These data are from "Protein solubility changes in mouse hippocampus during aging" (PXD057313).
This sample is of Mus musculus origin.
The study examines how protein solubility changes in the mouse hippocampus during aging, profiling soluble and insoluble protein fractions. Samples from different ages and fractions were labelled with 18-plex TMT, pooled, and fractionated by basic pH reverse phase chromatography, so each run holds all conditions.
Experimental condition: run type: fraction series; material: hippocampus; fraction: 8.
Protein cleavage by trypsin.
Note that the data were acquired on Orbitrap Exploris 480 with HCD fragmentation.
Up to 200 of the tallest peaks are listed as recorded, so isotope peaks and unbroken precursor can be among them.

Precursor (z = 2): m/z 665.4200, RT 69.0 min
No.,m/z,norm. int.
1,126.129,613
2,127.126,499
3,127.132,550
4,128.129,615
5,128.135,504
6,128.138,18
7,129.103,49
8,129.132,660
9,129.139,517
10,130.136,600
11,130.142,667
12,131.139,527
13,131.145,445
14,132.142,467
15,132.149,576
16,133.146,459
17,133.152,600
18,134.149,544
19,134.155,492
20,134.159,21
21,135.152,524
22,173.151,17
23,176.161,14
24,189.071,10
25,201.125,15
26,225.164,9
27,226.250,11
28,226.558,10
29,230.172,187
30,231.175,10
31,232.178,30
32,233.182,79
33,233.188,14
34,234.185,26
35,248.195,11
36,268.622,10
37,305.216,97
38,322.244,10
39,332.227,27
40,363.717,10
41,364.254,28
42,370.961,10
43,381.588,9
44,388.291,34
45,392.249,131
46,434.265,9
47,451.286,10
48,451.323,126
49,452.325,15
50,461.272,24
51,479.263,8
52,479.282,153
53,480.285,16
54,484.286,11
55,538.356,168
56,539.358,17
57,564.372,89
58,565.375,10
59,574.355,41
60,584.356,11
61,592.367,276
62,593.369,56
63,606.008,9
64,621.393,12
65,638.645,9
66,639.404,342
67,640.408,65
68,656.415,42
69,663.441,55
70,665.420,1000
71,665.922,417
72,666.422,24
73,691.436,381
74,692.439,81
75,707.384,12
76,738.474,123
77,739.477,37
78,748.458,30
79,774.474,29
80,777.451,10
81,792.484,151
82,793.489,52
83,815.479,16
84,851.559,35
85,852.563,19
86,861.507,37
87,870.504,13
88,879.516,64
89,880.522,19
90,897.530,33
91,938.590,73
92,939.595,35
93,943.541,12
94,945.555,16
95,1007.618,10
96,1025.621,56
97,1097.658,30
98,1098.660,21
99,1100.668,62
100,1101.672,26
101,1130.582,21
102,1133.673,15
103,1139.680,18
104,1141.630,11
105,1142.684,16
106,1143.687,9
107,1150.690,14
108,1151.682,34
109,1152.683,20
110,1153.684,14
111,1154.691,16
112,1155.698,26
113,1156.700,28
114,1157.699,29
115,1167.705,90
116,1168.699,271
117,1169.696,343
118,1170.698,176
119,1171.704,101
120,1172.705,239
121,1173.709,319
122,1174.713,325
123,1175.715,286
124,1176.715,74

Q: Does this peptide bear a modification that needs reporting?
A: The answer is yes: a TMTpro tag on the N-terminus and a TMTpro tag on K7.

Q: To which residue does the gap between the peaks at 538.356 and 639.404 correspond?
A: Peak-to-peak difference 101.048; matches threonine (T), residue mass 101.048.

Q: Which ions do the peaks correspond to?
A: tag reporter 126.129; tag reporter 127.126; tag reporter 127.132; tag reporter 128.129; tag reporter 128.135; tag reporter 128.138; tag reporter 129.132; tag reporter 129.139; tag reporter 130.136; tag reporter 130.142; tag reporter 131.139; tag reporter 131.145; tag reporter 132.142; tag reporter 132.149; tag reporter 133.146; tag reporter 133.152; tag reporter 134.149; tag reporter 134.155; tag reporter 134.159; tag reporter 135.152; int. SL 201.125; cleaved tag 305.216; a1 364.254; b1 392.249; a2 451.286; y1 451.323; y1 iso1 452.325; b2-H2O 461.272; b2 479.282; b2 iso1 480.285; y2 538.356; y2 iso1 539.358; a3 564.372; a3 iso1 565.375; b3-H2O 574.355; b3 592.367; b3 iso1 593.369; y3-H2O 621.393; y3 639.404; y3 iso1 640.408; prec-H2O++ 656.415; a4 663.441; prec++ 665.420; prec++ iso1 665.922; prec++ iso2 666.422; b4 691.436; b4 iso1 692.439; y4 738.474; y4 iso1 739.477; b5-H2O 774.474; b5 792.484; b5 iso1 793.489; y5 851.559; y5 iso1 852.563; b6-H2O 861.507; b6 879.516; b6 iso1 880.522; y6 938.590; y6 iso1 939.595

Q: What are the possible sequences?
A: (tmtpro)-SSLVTSK(tmtpro) (confidence 99%)

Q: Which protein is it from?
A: Alpha-endosulfine (Ensa, P60840), residues 108 to 114.

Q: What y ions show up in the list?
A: y1, y2, y3, y4, y5 and y6.